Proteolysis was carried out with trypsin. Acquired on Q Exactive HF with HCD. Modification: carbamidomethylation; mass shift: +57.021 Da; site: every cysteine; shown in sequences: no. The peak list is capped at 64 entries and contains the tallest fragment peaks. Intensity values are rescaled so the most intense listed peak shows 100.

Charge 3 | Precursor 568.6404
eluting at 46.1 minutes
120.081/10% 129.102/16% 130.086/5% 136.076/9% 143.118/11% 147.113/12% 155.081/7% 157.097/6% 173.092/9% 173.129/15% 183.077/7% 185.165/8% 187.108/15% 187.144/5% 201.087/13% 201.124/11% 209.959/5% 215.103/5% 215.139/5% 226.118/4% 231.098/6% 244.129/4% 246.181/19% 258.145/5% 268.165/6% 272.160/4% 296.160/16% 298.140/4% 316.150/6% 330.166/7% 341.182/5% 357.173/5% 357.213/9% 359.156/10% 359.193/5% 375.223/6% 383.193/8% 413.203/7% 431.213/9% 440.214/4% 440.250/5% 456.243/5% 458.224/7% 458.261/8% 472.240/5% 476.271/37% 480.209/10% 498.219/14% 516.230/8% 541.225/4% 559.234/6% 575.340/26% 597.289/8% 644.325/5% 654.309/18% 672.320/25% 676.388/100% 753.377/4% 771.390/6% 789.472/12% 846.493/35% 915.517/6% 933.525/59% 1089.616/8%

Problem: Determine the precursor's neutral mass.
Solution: Result 1702.899 Da; calc: (m/z − 1.00728) × 3.

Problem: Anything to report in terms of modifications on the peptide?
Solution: No, none.

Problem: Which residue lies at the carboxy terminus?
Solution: Lysine (K)

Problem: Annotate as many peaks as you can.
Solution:
147.11 y1+ +K
246.18 y2+ +V
375.22 y3+ +E
476.27 y4+ +T
575.34 y5+ +V
676.39 y6+ +T
789.47 y7+ +I
846.49 y8+ +G
933.53 y9+ +S
1089.62 y11+ +GV
201.09 b2+ +EA
516.23 b5+ +LSD
672.32 b7+ +VG
771.39 b8+ +V
129.10 y1-H2O+
130.09 y1-NH3+
357.21 y3-H2O+
458.26 y4-H2O+
915.52 y9-H2O+
183.08 b2-H2O+
296.16 b3-H2O+
383.19 b4-H2O+
498.22 b5-H2O+
597.29 b6-H2O+
654.31 b7-H2O+
753.38 b8-H2O+
173.09 a2+
644.33 a7+
157.10 internal VG
173.13 internal LS-CO
187.11 internal VS
187.14 internal IT-CO
201.12 internal LS
215.10 internal DV
215.14 internal IT
226.12 internal GVS-H2O
231.10 internal TE
244.13 internal GVS
258.15 internal SGI
272.16 internal ALS
298.14 internal LSD-H2O
316.15 internal LSD
330.17 internal VTE
359.16 internal SDVG
359.19 internal SGIT
431.21 internal TVTE

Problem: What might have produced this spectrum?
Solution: EALSDVGVSGITVTEVK, firm

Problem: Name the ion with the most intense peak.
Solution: m/z 676.388 is y6+: the last 6 residues (TVTEVK), charge 1+.

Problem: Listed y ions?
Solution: y1, y2, y3, y4, y5, y6, y7, y8, y9 and y11.